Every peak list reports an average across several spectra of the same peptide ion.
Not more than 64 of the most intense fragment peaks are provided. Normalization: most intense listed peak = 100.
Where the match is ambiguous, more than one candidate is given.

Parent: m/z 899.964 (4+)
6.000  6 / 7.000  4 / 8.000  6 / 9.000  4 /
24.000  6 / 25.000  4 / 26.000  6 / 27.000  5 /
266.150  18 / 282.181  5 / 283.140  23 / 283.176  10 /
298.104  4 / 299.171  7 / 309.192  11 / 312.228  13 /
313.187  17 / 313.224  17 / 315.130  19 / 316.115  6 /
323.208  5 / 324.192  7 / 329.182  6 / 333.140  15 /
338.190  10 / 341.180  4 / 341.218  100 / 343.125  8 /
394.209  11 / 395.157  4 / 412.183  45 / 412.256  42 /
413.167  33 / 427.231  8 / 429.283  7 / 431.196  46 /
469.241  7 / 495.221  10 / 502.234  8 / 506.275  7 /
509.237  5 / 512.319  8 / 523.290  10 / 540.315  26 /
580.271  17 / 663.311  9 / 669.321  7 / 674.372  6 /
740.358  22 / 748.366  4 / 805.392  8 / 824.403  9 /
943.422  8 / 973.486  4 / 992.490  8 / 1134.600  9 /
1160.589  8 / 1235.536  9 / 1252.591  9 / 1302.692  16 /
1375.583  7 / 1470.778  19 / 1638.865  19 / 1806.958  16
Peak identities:
ion	m/z
y3 +QGE	333.140
y8	740.358
y13	1252.591
b3 +NLL	341.218
b4 +A	412.256
b5 +Q	540.315
y3-H2O	315.130
y3-NH3	316.115
y4-H2O	412.183
y4-NH3	413.167
b3-H2O	323.208
b3-NH3	324.192
b5-NH3	523.290
a3	313.224
a5	512.319
internal PAP	266.150
internal PQG	283.140
internal LAQ	313.187
internal EAK	329.182
internal TPAA	341.180
internal PAPQ	394.209
internal PAAGAT	469.241
internal PAPQAD	580.271
Putative peptide: NLLAQPAAGATEAKPAPAPAPAPAPAPQADTPAAAPQGE
Est. probability: 0.60

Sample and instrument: The sample under study is from Escherichia coli. Fragmentation was carried out by HCD.